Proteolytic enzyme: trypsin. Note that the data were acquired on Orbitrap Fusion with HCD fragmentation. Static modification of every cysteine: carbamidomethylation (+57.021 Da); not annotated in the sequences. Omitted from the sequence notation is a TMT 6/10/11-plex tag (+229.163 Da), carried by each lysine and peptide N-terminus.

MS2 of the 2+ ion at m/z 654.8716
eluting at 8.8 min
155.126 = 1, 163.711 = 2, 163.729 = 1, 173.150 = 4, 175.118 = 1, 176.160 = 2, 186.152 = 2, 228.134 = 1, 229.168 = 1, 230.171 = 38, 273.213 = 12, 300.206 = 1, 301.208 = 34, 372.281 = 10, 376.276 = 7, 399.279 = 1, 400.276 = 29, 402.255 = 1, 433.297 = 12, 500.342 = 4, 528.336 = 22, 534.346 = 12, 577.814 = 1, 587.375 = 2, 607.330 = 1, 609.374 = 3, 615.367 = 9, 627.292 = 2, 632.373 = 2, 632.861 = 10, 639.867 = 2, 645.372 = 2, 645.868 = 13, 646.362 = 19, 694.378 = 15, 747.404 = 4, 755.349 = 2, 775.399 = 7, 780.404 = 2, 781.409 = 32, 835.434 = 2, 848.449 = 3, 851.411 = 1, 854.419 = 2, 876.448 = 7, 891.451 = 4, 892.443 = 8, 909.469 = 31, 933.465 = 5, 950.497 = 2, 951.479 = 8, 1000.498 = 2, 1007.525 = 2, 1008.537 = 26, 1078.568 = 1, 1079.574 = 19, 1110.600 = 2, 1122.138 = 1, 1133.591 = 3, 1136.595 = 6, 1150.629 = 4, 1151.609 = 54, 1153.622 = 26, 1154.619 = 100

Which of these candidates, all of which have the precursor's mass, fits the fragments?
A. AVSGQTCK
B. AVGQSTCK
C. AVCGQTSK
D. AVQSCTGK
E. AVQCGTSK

Option D.

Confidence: near certain
Peak labels: 228.134: VQ internal, 230.171: whole tag, 273.213: a1, 301.208: b1, 372.281: a2, 376.276: y1, 400.276: b2, 433.297: y2, 500.342: a3, 528.336: b3, 534.346: y3, 587.375: a4, 615.367: b4, 645.868: precursor-H2O²⁺, 646.362: precursor-NH3²⁺, 694.378: y4, 747.404: a5, 775.399: b5, 781.409: y5, 848.449: a6, 876.448: b6, 891.451: y6-H2O, 892.443: y6-NH3, 909.469: y6, 933.465: b7, 1008.537: y7